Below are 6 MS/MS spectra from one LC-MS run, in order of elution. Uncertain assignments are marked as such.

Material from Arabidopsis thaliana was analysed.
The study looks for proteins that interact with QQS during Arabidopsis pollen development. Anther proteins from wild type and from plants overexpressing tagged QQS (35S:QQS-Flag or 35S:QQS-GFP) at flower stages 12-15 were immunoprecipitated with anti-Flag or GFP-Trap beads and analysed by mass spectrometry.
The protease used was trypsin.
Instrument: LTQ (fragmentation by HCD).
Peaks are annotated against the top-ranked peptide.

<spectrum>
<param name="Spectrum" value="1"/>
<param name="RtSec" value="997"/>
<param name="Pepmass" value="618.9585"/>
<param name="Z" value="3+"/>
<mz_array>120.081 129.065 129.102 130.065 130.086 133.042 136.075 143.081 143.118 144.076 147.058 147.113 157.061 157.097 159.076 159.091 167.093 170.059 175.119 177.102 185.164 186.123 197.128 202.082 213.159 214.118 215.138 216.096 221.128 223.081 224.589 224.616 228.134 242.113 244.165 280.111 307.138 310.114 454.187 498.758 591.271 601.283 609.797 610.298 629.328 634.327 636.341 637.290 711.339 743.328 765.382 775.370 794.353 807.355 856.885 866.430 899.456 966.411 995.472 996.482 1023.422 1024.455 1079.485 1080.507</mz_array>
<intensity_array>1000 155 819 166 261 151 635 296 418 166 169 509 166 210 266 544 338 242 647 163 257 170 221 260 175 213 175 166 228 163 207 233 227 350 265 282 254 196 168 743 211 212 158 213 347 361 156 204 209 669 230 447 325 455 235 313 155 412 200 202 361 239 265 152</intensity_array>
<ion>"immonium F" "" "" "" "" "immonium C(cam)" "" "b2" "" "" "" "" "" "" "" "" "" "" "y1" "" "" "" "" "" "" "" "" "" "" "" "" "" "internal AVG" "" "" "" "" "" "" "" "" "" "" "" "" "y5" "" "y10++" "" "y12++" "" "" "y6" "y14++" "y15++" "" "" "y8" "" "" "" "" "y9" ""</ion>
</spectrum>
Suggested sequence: AAVGAPDH[Carbamidomethyl]LGDC[Carbamidomethyl]PFSQR - 0.40; else AAVGAPDHLGD[Carbamidomethyl]C[Carbamidomethyl]PFSQR - 0.30; else anything else - 0.30

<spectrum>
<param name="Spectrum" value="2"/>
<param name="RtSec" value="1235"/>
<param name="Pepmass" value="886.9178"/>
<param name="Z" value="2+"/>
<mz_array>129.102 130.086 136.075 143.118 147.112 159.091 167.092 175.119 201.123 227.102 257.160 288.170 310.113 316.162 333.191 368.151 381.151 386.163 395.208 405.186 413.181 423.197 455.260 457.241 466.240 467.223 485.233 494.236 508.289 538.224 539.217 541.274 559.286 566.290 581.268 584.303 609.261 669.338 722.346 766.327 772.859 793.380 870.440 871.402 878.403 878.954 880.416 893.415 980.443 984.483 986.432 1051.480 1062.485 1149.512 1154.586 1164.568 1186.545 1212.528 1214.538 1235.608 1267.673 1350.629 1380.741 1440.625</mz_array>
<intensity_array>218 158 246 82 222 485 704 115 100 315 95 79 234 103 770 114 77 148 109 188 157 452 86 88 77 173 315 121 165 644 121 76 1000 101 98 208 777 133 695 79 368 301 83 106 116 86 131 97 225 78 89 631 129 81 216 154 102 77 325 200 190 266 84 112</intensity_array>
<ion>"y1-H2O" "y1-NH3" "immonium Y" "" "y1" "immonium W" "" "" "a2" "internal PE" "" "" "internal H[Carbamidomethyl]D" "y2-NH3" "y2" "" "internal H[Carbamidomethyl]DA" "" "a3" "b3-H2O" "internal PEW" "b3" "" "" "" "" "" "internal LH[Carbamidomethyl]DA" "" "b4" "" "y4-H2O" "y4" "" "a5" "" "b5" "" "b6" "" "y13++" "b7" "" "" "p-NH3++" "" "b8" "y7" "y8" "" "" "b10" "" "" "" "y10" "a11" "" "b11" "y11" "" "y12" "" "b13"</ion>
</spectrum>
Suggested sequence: DLH[Carbamidomethyl]DAIASGNYPEWK - 0.75; else anything else - 0.25

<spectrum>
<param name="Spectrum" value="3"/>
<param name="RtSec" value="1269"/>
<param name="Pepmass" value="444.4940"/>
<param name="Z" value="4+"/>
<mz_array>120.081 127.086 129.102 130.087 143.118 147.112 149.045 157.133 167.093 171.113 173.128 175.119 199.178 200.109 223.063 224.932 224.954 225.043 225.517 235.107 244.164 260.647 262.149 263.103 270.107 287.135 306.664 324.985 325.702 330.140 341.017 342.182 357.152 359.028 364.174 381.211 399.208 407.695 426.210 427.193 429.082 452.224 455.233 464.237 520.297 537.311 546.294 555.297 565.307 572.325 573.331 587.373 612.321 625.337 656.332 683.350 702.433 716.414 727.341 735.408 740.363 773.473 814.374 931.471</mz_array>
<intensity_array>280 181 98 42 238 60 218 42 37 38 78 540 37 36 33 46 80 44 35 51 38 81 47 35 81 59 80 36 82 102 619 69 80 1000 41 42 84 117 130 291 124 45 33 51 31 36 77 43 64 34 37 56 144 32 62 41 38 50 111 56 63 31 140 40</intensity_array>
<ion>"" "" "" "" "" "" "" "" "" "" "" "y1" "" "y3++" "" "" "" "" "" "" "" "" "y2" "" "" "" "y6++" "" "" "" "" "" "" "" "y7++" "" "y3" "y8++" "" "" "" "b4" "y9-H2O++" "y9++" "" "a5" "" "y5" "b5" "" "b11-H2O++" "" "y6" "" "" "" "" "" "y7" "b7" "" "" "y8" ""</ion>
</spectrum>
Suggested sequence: [Carbamidomethyl]-GTVHLIGLLSDGGVHSR - 0.55; else GTVH[Carbamidomethyl]LIGLLSDGGVHSR - 0.20; else anything else - 0.25

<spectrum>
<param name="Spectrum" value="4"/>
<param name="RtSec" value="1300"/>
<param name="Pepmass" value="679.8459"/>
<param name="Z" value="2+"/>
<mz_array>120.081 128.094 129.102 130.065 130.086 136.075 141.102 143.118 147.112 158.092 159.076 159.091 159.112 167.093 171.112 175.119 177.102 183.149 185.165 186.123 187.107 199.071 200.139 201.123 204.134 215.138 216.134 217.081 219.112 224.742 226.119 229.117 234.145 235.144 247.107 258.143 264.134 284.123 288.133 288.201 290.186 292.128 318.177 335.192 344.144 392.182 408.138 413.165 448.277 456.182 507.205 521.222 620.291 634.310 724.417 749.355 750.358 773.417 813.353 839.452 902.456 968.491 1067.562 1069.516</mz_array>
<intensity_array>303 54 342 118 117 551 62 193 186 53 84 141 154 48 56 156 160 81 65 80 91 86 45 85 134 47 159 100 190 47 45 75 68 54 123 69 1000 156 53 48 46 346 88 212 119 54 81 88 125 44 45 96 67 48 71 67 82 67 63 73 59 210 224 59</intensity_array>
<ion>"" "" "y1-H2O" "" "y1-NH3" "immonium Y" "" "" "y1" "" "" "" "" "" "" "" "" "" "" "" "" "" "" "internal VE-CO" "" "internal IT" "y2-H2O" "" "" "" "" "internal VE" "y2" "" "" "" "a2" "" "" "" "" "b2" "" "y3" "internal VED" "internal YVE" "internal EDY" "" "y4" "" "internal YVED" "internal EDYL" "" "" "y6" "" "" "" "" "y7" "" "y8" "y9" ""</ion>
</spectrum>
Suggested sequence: [Carbamidomethyl]-AYVEDYLITSK - 0.65; else anything else - 0.35

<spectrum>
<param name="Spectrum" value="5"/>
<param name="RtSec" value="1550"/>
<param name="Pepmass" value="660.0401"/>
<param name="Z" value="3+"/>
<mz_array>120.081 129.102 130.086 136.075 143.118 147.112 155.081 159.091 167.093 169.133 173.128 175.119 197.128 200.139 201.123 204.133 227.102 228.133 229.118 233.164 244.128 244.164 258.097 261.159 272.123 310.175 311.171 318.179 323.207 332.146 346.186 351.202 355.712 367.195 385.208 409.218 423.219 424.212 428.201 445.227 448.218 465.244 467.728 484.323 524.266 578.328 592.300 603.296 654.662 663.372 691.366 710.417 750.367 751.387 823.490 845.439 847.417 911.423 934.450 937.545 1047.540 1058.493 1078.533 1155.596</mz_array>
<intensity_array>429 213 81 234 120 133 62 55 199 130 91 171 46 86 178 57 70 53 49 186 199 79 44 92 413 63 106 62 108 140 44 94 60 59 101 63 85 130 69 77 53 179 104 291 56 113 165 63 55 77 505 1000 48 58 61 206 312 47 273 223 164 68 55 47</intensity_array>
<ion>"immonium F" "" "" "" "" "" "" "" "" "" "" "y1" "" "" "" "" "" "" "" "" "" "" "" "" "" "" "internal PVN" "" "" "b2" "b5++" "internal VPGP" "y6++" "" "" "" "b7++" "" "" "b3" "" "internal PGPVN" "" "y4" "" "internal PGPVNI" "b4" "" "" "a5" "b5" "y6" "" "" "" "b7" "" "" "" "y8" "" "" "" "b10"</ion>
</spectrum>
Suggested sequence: HH[Carbamidomethyl]LFVPGPVNIPEPVIR - 0.35; else H[Carbamidomethyl]HLFVPGPVNIPEPVIR - 0.25; else [Carbamidomethyl]-HHLFVPGPVNIPEPVIR - 0.10; else anything else - 0.30

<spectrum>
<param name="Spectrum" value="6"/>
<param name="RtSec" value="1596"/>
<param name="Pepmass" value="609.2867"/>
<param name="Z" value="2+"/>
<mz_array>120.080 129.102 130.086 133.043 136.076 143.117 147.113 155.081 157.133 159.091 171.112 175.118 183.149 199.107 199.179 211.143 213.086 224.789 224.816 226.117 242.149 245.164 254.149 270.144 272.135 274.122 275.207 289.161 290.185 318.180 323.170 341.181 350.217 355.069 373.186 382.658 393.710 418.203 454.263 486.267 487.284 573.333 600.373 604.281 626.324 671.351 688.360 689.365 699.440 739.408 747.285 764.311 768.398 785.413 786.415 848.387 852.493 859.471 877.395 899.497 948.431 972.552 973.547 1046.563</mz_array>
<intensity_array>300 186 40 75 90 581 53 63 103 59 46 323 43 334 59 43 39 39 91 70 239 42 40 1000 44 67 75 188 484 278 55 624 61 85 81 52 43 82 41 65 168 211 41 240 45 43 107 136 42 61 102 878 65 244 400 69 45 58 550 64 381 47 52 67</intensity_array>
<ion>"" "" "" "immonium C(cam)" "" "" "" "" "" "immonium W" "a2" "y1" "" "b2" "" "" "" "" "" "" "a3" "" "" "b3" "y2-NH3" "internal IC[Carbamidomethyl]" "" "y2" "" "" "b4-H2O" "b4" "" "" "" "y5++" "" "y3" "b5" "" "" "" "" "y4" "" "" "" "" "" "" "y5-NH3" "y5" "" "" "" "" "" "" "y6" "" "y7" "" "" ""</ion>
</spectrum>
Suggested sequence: [Formyl]-LGAAIC[Carbamidomethyl]WENR - 0.45; else [Formyl]-IGAAIC[Carbamidomethyl]WENR - 0.45